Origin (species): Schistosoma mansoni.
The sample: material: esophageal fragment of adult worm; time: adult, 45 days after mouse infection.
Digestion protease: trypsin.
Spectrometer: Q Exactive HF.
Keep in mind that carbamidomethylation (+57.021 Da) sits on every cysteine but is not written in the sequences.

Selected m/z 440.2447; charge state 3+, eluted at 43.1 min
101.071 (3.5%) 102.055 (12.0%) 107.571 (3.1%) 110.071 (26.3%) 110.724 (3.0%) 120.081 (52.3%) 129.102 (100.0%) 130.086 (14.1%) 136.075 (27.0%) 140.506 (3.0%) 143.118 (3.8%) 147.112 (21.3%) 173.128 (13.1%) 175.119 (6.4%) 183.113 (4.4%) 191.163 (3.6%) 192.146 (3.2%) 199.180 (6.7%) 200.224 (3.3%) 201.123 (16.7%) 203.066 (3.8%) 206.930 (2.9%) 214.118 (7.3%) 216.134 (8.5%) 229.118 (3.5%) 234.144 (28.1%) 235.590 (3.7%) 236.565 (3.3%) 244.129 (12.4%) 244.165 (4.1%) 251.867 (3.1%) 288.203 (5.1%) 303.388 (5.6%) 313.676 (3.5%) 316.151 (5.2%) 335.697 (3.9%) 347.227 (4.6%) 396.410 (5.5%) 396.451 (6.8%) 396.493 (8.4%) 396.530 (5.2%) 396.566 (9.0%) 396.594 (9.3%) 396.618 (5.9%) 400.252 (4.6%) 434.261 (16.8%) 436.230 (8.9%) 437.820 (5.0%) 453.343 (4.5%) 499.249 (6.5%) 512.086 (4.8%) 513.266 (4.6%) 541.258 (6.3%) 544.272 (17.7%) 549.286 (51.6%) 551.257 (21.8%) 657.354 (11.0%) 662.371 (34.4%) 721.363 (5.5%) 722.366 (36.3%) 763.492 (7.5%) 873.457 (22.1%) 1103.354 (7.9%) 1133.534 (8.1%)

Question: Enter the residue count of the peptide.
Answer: 12 residues long.

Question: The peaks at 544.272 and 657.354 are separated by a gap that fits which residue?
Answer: The observed gap, 113.082, agrees with the residue mass of leucine or isoleucine (L/I), 113.084.

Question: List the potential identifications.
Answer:
1. VKDSNILDSLSK | 0.99

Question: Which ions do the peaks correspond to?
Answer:
129.102 → y1-H2O
130.086 → y1-NH3
147.112 → y1
216.134 → y2-H2O
234.144 → y2
316.151 → internal LDS
347.227 → y3
434.261 → y4
544.272 → b5
549.286 → y5
657.354 → b6
662.371 → y6

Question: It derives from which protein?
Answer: Putative arf gtpase-activating protein (A0A3Q0KQ26), residues 294 to 305 (other genes whose proteins hold it: 1).

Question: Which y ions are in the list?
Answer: y1, y2, y3, y4, y5 and y6.

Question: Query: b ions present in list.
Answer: b5 and b6.

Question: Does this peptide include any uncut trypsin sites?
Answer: Yes, 1; the enzyme did not cut after K2.